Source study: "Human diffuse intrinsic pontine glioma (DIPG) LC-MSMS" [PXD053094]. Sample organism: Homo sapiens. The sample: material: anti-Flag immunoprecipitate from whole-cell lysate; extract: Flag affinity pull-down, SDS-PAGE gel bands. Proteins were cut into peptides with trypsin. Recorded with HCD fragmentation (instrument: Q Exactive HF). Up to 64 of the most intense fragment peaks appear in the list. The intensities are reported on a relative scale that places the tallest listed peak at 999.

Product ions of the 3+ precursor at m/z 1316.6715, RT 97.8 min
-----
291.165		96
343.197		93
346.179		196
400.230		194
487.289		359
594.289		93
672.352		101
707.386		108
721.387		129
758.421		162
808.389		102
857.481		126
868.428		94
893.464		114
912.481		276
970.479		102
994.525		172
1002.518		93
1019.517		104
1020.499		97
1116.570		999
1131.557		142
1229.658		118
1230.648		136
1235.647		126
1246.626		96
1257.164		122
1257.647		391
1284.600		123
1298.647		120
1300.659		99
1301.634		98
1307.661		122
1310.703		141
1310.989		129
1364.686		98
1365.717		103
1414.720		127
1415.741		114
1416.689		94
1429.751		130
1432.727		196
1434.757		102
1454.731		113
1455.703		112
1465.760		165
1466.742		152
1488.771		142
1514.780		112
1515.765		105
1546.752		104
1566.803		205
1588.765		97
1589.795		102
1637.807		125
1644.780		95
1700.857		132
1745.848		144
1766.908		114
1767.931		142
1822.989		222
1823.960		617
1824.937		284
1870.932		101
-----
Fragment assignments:
400.230 → y3 +PQR
758.421 → y7
857.481 → y8 +V
1488.771 → y14
1002.518 → b10
1429.751 → b14
1700.857 → b17 +GDV
1230.648 → b24^2+
1307.661 → y25-18^2+
1298.647 → b13-18
1310.989 → prec-17^3+
Putative peptide: HEGLPGLAVQWGAIGDVGILVETM[Oxidation]STNDTIVSGTLPQR (60%)
Neutral mass: 3946.993 Da